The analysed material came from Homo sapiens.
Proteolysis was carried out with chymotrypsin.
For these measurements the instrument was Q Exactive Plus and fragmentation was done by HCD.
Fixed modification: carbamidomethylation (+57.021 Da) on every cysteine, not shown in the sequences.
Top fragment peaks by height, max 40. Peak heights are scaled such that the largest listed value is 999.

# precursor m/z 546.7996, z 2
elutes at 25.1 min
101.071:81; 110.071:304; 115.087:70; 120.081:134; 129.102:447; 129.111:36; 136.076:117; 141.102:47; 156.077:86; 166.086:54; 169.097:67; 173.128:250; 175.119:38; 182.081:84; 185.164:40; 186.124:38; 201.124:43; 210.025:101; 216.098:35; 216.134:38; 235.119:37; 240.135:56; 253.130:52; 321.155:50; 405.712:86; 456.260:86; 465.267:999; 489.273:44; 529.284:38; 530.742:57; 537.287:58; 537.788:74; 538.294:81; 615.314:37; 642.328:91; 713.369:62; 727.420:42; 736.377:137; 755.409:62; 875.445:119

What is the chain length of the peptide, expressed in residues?
It contains 9 residues.

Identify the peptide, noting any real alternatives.
SIRGNNIRY (99%)

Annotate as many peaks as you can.
imm(Y)	136.08
a2	173.13
y1	182.08
b2	201.12
y2-NH3	321.16
b8²⁺	456.26
prec-H2O²⁺	537.79
prec-NH3²⁺	538.29
b6	642.33
a7	727.42
y6	736.38
b7	755.41
y7-NH3	875.45

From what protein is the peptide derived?
Small nuclear ribonucleoprotein Sm D1 (SNRPD1, P62314), residues 59 to 67.

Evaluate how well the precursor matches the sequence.
The theoretical m/z is 546.7991, which gives an error of +1.0 ppm.

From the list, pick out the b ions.
b2, b6, b7 and b8.